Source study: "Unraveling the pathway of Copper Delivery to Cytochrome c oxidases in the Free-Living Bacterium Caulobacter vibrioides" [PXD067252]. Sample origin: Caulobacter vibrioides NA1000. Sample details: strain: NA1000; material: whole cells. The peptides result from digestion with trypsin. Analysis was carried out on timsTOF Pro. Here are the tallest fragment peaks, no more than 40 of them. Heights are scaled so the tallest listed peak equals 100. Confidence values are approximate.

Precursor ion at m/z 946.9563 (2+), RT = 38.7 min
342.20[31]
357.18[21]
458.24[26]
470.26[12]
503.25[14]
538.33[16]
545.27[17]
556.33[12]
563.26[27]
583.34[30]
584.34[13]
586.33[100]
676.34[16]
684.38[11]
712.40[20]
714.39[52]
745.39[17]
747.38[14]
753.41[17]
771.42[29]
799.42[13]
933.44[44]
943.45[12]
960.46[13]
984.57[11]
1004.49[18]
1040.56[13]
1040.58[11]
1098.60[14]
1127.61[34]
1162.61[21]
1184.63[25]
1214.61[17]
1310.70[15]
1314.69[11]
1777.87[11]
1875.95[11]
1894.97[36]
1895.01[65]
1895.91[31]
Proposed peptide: SSVTQSADLAGEAIGAMER
Chance of being right: 90%
Formula: C76H129N23O31S
Precursor error: +1.8 ppm
Bond coverage: 6 of 18
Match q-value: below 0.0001
Protein match: Methyl-accepting chemotaxis protein (CCNA_00538, A0A0H3C5P6)
Position in protein: 407-425
Species: Caulobacter vibrioides
Residues whose order the peaks leave open: S1-Q5, S6-L9, G11-E12, G15-R19
Identified fragments: y5 at 563.26; y6 at 676.34; y7 at 747.38; y9 at 933.44; y10 at 1004.49; b5 at 503.25; b10 at 960.46; b4-H2O at 357.18; b10-NH3 at 943.45